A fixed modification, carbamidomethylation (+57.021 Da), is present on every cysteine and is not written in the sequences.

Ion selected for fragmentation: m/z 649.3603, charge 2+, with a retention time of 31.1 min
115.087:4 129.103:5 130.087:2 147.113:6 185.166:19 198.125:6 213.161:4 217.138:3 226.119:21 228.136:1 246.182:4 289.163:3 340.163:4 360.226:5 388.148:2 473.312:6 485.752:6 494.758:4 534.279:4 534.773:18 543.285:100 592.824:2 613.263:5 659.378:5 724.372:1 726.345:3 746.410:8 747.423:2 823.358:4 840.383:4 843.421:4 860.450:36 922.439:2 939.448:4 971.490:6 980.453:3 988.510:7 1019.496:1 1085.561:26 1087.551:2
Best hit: IVPQNSGEINVK (0.99)
Modified residues: none; Neutral mass: 1296.706 Da
Fragment annotation: 543.285 = y10++, 860.450 = y8+, 1085.561 = y10+, 226.119 = internal PQ, 185.166 = a2+, 534.773 = y10-NH3++, 746.410 = y7+, 988.510 = y9+, 971.490 = y9-NH3+, 473.312 = y4+, 147.113 = y1+, 485.752 = y9-H2O++, 198.125 = internal PQ-CO, 659.378 = y6+, 613.263 = internal PQNSGE, 129.103 = y1-H2O+, 360.226 = y3+, 213.161 = b2+, 340.163 = internal PQN, 843.421 = y8-NH3+, 494.758 = y9++, 534.279 = y10-H2O++, 246.182 = y2+, 130.087 = y1-NH3+, 592.824 = y11++, 388.148 = internal NSGE, 228.136 = internal IN

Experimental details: Sample from Homo sapiens. Method used for fragmentation: HCD.